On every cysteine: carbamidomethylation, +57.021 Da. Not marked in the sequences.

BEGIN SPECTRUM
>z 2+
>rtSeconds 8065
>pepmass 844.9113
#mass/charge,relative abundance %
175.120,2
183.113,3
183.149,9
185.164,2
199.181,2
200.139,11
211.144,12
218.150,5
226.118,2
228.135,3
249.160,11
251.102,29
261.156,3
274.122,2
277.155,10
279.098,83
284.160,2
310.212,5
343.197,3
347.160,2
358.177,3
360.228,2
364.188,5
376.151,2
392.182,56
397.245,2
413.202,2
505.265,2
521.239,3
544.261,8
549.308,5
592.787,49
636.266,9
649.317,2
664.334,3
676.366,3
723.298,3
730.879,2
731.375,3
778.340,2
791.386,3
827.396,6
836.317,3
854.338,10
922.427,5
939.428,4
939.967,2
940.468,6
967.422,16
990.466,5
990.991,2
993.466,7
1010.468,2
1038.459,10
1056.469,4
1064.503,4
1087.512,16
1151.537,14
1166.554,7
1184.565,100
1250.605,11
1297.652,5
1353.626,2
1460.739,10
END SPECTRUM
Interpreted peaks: 218.150 [y2], 549.308 [y5], 664.334 [y6], 827.396 [y7], 990.466 [y8], 1087.512 [y9], 544.261 [y9^2], 1184.565 [y10], 592.787 [y10^2], 1297.652 [y11], 279.098 [b2], 392.182 [b3], 505.265 [b4], 200.139 [y2-18], 1166.554 [y10-18], 251.102 [a2], 364.188 [a3], 183.149 [int. IP-28], 211.144 [int. IP], 249.160 [int. YI-28], 277.155 [int. YI], 358.177 [int. PPY], 521.239 [int. PPYY], 636.266 [int. PPYYD], 723.298 [int. PPYYDS]
Likeliest peptide: DYIIPPYYDSMIAK (fairly high, 90%)
PTMs: none; Elemental formula: C80H117N15O23S; Precursor error: -5.1 ppm; Source protein: Biotin carboxylase (accC2, O67449); Location: 375-388

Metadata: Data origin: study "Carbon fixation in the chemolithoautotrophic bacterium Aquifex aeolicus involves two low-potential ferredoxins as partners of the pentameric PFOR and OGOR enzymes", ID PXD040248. The sample analysed here came from Aquifex aeolicus. The sample: strain: VF5; material: cells; medium: SME mineral medium with thiosulfate under H2/CO2; time: late exponential phase; extract: total protein extract (5% SDS), S-Trap digestion. Protease: trypsin. Recorded with HCD fragmentation (instrument: Q Exactive).